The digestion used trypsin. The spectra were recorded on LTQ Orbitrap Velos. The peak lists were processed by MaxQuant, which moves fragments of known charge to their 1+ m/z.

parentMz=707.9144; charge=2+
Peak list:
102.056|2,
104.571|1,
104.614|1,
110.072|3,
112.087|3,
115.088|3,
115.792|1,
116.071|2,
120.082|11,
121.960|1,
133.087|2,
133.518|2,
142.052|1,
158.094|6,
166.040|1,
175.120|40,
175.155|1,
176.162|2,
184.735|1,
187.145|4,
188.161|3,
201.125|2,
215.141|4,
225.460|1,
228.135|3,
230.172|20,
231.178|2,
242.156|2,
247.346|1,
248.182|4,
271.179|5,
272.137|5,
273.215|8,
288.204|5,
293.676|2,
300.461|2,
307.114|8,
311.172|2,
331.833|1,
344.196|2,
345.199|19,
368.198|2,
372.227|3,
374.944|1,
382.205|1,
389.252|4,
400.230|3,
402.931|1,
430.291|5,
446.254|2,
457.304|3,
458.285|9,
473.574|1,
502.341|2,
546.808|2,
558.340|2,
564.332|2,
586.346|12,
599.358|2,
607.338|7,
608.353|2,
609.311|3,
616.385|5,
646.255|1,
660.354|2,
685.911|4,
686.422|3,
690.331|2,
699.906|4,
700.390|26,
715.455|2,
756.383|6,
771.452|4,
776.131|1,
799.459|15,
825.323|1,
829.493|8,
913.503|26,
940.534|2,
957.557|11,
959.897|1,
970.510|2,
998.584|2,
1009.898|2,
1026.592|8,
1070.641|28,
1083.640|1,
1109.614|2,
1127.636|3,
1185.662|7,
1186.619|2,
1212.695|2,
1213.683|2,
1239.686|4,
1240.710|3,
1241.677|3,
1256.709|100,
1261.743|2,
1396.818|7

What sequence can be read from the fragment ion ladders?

Given a precursor m/z of 707.9144 and a charge of 2+, the neutral mass equals 1413.814 Da.

The y-ion series, read from the C-terminus, with a start of 19.018 (water plus a proton):
y1 175.120: +156.102 = R
y2 288.204: +113.084 = L/I
y3 389.252: +101.048 = T
y4 502.341: +113.089 = L/I
y5 616.385: +114.044 = N
y6 715.455: +99.070 = V
y7 829.493: +114.038 = N
y8 957.557: +128.064 = Q
y9 1070.641: +113.084 = L/I
Mass difference, last y ion to MH+: 344.18 = D with the terminal +229.16

b ions in order from the N-terminus, measured from a proton (1.007):
b1 345.199: +344.192 = D with the terminal +229.16
b2 458.285: +113.086 = L/I
b3 586.346: +128.061 = Q
b4 700.390: +114.044 = N
b5 799.459: +99.069 = V
b6 913.503: +114.044 = N
b7 1026.592: +113.089 = L/I
b8 1127.636: +101.044 = T
b9 1240.710: +113.074 = L/I
Last b -> MH+ - H2O (whole peptide): 156.10 = R

The matched peptide is (+229.16)-DLQNVNITLR, calculated mass 1413.814 Da. These steps cannot tell L from I.

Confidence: very high, 99%
Peak assignments: imm. R-NH3 112.087; y1-NH3 158.094; y1 175.120; int. IT-CO 187.145; int. IT 215.141; int. NI 228.135; whole tag 230.172; whole tag+i 231.178; y2-NH3 271.179; y2 288.204; b1 345.199; y3-NH3 372.227; y3 389.252; a2 430.291; b2 458.285; y4 502.341; b3 586.346; y5-NH3 599.358; y5 616.385; b4 700.390; y6 715.455; b5 799.459; y7 829.493; b6 913.503; y8-NH3 940.534; y8 957.557; b7 1026.592; y9 1070.641; b8-H2O 1109.614; b8 1127.636; b9 1240.710